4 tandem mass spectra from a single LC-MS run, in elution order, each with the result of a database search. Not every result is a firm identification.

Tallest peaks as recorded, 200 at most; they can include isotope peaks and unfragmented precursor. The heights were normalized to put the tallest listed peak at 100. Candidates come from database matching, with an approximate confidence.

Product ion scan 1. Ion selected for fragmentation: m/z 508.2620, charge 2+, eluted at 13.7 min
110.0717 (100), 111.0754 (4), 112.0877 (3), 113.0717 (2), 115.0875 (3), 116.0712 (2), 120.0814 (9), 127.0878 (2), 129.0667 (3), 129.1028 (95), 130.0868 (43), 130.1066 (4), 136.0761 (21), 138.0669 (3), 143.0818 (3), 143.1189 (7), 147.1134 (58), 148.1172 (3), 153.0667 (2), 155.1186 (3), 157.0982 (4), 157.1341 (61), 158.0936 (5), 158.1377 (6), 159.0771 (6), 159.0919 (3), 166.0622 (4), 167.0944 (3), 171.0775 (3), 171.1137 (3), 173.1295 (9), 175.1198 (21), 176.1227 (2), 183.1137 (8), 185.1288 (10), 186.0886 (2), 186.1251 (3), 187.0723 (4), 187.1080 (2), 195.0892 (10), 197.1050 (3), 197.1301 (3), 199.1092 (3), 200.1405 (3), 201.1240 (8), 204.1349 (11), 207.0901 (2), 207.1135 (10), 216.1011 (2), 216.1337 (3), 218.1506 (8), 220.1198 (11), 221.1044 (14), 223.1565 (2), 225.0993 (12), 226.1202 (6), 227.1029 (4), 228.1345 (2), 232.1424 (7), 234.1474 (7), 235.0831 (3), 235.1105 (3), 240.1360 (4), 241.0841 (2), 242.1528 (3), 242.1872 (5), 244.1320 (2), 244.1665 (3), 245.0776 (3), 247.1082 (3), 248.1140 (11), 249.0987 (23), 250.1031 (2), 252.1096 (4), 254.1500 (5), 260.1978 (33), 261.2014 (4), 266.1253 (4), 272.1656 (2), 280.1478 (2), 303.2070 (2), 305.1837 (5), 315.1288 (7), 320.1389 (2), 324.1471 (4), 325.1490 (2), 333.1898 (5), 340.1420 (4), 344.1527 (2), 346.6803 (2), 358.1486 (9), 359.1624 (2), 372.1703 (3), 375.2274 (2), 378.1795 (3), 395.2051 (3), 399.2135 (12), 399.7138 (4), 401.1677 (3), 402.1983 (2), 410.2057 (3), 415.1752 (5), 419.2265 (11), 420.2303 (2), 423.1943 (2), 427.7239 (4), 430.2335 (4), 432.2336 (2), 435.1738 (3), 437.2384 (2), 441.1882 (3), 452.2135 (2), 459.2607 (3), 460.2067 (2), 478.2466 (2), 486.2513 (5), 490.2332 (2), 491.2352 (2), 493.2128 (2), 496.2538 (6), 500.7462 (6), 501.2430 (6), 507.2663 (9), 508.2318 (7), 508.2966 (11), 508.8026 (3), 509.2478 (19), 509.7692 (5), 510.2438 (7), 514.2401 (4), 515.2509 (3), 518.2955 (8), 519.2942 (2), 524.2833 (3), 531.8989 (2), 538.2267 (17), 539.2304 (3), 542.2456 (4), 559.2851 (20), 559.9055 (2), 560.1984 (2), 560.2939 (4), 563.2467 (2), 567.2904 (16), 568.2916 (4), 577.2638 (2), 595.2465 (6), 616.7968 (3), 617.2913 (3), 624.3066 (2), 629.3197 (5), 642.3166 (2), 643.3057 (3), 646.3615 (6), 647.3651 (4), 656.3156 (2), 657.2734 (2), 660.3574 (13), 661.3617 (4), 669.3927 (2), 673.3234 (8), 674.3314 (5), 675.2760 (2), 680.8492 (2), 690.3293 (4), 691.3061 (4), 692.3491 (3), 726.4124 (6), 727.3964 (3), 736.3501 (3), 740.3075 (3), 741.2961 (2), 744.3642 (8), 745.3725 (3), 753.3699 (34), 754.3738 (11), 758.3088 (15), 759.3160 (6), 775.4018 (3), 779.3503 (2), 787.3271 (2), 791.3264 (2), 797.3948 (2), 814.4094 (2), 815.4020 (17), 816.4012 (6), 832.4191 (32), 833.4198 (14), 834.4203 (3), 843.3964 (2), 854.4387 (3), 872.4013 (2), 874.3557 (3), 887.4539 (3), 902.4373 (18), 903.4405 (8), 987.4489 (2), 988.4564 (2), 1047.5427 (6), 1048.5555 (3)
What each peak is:
* 112.0877 = imm. R-17
* 158.0936 = y1-17
* 173.1295 = a2
* 175.1198 = y1
* 176.1227 = y1 isotope
* 183.1137 = b2-18
* 201.1240 = b2
* 244.1665 = a3
* 254.1500 = b3-18
* 272.1656 = b3
* 280.1478 = y5^2
* 333.1898 = y3
* 559.2851 = y5
* 560.2939 = y5 isotope
* 673.3234 = y6
* 674.3314 = y6 isotope
* 744.3642 = y7
* 745.3725 = y7 isotope
* 797.3948 = y8-18
* 815.4020 = y8
* 816.4012 = y8 isotope
* 902.4373 = y9
* 903.4405 = y9 isotope
ID: ISAANPEGTR - 0.90
Modifications: none
Molecular formula: C41H70N14O16
Error: +0.0 ppm
Matched intensity: 12%
Order not shown by the fragments: P6-E7, G8-T9

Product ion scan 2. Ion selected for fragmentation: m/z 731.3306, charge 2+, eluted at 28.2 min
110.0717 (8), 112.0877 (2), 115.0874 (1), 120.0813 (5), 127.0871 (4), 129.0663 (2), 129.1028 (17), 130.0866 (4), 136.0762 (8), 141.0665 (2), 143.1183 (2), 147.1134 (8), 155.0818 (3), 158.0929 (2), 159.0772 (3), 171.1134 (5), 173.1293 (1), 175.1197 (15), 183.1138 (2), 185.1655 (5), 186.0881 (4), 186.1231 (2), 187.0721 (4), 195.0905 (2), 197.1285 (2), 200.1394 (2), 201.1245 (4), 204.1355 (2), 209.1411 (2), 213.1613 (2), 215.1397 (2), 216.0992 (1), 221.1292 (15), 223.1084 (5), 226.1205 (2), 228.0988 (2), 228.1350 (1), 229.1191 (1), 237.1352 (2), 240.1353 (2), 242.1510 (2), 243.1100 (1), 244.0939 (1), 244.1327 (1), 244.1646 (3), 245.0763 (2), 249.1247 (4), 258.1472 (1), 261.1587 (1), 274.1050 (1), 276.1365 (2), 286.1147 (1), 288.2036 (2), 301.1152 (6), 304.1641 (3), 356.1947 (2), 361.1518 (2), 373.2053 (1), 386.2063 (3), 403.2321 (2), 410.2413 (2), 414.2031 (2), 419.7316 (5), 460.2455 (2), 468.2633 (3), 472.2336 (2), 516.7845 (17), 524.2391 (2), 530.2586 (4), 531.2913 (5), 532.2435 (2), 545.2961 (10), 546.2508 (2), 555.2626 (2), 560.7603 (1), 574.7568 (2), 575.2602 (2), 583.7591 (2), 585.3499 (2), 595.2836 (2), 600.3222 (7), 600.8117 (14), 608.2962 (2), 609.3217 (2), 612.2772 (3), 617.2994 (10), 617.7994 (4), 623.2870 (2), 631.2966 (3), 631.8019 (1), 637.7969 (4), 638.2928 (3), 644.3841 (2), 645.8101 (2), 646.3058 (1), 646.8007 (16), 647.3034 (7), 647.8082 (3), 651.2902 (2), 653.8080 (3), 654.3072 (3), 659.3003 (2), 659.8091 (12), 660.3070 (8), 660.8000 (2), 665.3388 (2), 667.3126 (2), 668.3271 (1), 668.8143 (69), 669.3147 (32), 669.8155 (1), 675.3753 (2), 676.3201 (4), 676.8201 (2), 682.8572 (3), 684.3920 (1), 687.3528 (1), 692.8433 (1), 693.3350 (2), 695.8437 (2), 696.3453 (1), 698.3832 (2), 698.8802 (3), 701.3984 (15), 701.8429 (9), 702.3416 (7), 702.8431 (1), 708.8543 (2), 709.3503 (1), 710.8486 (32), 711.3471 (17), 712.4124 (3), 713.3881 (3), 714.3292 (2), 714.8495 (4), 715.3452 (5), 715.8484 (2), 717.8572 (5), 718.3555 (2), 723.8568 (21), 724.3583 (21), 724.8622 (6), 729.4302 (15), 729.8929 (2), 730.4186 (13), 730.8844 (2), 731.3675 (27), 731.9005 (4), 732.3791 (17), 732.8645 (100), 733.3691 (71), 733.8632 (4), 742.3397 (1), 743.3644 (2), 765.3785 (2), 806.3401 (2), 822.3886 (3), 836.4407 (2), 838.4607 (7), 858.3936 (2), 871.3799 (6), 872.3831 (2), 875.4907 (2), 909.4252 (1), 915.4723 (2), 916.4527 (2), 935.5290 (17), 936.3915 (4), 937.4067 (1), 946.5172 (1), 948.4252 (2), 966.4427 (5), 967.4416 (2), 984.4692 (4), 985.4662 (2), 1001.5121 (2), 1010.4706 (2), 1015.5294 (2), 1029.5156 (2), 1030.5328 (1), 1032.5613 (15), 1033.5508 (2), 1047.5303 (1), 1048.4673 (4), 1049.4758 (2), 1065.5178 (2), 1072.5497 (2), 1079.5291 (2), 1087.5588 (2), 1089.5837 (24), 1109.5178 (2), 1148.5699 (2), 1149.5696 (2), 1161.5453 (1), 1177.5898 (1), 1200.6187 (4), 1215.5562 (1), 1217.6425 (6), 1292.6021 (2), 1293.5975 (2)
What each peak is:
* 112.0877 = imm. R-17
* 158.0929 = y1-17
* 159.0772 = a2
* 175.1197 = y1
* 187.0721 = b2
* 301.1152 = b3
* 304.1641 = y2
* 386.2063 = a4
* 414.2031 = b4
* 530.2586 = y4
* 659.3003 = y5
* 742.3397 = y6-64
* 806.3401 = y6
* 871.3799 = y7-64
* 872.3831 = y7-64 isotope
* 984.4692 = y8-64
* 985.4662 = y8-64 isotope
* 1048.4673 = y8
* 1049.4758 = y8 isotope
* 1161.5453 = y9
ID: GENLIEM(+15.99)EPEER - 0.45; else GENLLEM(+15.99)EPEER - 0.45

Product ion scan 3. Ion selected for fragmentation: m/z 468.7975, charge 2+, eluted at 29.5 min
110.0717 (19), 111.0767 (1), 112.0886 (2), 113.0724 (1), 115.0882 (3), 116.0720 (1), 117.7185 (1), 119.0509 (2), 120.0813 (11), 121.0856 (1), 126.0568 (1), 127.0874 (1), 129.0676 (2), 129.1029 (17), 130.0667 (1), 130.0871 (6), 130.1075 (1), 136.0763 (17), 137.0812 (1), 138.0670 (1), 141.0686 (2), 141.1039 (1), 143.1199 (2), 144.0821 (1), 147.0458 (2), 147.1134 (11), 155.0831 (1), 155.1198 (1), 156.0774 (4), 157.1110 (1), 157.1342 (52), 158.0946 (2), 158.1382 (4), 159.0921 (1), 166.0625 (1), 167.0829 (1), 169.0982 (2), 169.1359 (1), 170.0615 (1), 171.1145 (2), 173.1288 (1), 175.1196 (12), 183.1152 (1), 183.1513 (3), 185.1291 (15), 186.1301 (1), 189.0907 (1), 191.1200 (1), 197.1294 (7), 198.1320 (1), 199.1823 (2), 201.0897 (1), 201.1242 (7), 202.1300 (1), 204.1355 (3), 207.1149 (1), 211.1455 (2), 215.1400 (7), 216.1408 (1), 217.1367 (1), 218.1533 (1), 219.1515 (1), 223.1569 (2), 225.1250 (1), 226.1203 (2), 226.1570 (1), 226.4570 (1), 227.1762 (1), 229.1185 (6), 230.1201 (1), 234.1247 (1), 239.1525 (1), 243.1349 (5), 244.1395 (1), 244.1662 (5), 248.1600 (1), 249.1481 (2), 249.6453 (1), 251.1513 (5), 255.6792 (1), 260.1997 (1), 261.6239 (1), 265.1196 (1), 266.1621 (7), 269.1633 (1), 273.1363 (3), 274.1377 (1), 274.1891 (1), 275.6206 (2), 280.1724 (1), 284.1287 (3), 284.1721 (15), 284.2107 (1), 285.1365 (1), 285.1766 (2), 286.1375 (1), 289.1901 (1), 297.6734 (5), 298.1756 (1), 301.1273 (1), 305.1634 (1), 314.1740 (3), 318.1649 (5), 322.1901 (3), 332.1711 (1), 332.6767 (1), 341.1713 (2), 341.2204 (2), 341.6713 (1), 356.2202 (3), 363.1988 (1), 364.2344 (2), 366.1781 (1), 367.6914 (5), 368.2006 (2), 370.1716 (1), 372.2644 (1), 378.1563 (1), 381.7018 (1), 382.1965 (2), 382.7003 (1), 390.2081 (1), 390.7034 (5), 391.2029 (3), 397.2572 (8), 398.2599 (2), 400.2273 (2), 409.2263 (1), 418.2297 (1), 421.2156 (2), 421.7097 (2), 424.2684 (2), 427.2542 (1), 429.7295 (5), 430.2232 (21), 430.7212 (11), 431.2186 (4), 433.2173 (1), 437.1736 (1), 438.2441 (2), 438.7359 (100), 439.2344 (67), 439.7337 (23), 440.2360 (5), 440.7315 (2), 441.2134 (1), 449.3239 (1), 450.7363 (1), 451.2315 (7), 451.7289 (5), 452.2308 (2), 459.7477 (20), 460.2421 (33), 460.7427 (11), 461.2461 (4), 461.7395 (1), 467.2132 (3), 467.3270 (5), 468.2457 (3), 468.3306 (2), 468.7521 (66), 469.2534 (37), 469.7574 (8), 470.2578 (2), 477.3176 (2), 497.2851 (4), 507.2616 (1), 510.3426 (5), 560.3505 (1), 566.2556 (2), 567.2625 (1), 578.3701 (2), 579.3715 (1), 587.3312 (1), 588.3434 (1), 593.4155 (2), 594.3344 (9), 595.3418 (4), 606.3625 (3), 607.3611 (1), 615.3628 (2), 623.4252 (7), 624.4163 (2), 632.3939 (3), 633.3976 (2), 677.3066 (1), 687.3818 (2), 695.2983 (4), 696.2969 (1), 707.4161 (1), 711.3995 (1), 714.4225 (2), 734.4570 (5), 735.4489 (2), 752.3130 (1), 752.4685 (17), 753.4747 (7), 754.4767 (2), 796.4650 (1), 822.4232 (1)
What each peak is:
* 110.0717 = imm. H
* 111.0767 = imm. H isotope
* 129.1029 = y1-18
* 130.0871 = y1-17
* 130.1075 = y1-18 isotope
* 147.1134 = y1
* 157.1342 = a2
* 158.1382 = a2 isotope
* 185.1291 = b2
* 186.1301 = b2 isotope
* 266.1621 = y2-18
* 284.1721 = y2
* 285.1766 = y2 isotope
* 314.1740 = b3
* 356.2202 = internal IEL
* 364.2344 = internal ILH
* 397.2572 = y3
* 398.2599 = y3 isotope
* 427.2542 = b4
* 477.3176 = internal LILH
* 510.3426 = y4
* 623.4252 = y5
* 734.4570 = y6-18
* 735.4489 = y6-17
* 752.4685 = y6
* 753.4747 = y6 isotope
* 754.4767 = y6 2nd isotope
ID: AIELILHK - 0.99
Modifications: none
Molecular formula: C44H77N11O11
Error: +0.0 ppm
Matched intensity: 22%
Order not shown by the fragments: A1-I2

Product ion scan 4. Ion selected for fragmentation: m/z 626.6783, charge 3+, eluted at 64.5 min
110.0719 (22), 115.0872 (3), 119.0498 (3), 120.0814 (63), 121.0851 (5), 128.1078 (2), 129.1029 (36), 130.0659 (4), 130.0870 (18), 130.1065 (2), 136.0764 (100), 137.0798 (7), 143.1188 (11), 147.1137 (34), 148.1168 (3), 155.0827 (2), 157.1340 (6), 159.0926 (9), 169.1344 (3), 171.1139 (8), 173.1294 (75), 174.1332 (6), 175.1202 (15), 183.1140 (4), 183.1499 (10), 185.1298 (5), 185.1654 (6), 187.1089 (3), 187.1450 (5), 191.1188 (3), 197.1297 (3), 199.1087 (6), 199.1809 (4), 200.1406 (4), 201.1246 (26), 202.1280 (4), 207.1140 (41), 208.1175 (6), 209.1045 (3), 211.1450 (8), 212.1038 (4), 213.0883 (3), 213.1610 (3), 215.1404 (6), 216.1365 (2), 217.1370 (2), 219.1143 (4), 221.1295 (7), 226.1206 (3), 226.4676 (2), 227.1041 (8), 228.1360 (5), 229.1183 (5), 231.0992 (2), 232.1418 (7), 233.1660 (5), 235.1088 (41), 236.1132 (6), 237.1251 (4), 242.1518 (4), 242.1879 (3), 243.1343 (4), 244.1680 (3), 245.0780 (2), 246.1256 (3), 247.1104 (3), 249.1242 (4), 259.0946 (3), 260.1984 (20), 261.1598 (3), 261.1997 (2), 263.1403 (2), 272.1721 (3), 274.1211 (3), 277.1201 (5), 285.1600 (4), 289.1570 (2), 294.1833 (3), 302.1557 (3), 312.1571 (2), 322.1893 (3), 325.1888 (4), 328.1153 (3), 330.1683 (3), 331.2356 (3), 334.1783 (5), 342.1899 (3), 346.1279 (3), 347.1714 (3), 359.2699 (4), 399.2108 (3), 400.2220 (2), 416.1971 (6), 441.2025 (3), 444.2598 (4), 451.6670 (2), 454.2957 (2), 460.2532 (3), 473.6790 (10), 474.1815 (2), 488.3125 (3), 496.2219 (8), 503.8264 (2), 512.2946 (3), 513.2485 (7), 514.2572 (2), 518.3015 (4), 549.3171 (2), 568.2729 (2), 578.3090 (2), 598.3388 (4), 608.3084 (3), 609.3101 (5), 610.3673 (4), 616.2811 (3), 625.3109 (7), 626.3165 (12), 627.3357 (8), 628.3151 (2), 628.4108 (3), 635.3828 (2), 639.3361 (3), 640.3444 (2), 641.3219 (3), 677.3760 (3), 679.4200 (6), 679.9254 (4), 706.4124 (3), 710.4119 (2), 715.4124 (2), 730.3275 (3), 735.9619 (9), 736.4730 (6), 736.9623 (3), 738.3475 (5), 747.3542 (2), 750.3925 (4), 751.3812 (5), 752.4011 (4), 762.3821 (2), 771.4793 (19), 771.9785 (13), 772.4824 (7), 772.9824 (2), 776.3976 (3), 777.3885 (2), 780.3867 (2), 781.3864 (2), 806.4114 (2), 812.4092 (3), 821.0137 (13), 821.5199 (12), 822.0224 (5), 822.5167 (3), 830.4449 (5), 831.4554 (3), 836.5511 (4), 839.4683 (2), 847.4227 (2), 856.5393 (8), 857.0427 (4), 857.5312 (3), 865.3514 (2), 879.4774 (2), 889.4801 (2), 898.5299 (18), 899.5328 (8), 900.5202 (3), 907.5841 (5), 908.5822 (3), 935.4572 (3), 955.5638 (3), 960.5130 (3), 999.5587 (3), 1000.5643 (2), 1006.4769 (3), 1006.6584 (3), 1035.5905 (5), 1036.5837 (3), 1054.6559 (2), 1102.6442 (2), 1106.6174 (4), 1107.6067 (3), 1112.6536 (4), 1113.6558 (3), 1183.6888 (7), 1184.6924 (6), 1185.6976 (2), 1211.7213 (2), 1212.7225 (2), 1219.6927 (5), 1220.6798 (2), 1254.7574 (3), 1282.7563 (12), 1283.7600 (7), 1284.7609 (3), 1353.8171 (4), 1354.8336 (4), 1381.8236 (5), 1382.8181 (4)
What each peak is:
* 110.0719 = imm. H
* 129.1029 = y1-18
* 130.0870 = y1-17
* 130.1065 = y1-18 isotope
* 147.1137 = y1
* 148.1168 = y1 isotope
* 173.1294 = a2
* 174.1332 = a2 isotope
* 183.1140 = b2-18
* 201.1246 = b2
* 202.1280 = b2 isotope
* 242.1879 = y2-18
* 260.1984 = y2
* 261.1997 = y2 isotope
* 312.1571 = b3-18
* 322.1893 = internal LAH
* 328.1153 = internal EES-18
* 330.1683 = b3
* 331.2356 = y3
* 346.1279 = internal EES
* 441.2025 = b4-18
* 518.3015 = y9^2
* 639.3361 = internal PDEILA
* 640.3444 = internal PDEILA isotope
* 641.3219 = b6-18
* 710.4119 = y13^2
* 839.4683 = y15^2
* 898.5299 = y8
* 899.5328 = y8 isotope
* 1035.5905 = y9
* 1106.6174 = y10
ID: SLEESILAHPDEILALK - 0.99
Modifications: none
Molecular formula: C84H140N20O28
Error: -0.8 ppm
Matched intensity: 25%
Order not shown by the fragments: S1-L2, S5-L7, P10-L14
Looks chimeric with: YAVALVRPVSIAFEVIK (3+, m/z 625.71): b2 235.1088, b3 334.1783, y3 359.2699, y4 488.3125, y5 635.3828

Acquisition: Digestion enzyme: trypsin. Precursor fragmentation: HCD.